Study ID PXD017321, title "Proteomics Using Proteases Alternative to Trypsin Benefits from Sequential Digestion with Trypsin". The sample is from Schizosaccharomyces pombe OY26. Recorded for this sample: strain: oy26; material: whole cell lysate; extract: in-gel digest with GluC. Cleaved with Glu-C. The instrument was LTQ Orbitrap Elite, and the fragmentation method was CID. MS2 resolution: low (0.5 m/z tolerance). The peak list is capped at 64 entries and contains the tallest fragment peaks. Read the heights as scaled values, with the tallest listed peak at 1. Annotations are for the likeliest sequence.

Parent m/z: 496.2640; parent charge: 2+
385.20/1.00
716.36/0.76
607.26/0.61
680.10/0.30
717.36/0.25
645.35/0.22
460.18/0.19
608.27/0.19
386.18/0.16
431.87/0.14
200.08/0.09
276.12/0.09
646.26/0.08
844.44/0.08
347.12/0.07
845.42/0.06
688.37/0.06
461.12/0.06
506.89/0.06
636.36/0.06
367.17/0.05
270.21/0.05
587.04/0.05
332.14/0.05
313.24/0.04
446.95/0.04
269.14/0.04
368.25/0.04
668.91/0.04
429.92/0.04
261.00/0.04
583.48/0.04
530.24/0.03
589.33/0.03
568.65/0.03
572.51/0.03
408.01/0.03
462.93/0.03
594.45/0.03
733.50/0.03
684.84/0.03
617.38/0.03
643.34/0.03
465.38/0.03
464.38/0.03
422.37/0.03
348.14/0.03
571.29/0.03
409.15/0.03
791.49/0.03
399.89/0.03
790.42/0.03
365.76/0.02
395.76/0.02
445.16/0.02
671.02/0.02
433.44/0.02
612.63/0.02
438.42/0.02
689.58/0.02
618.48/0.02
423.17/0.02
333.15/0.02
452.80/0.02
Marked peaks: 385.20: b3, 716.36: b6, 607.26: y5, 717.36: b6 isotope, 645.35: b5, 608.27: y5 isotope, 386.18: b3 isotope, 276.12: y2, 646.26: b5 isotope, 844.44: b7, 347.12: y3, 688.37: a6, 367.17: b3-H2O, 270.21: b2, 589.33: y5-H2O
ID: RLDPYAKE - high, 99%
Mods: none | Theoretical neutral mass: 990.5134 Da | Explained intensity: 63% | Backbone bonds with an ion: 5 of 7 | Protein: Protein MIX23 (cid2, O74982) | Position in protein: 110-117 | Protein's organism: Schizosaccharomyces pombe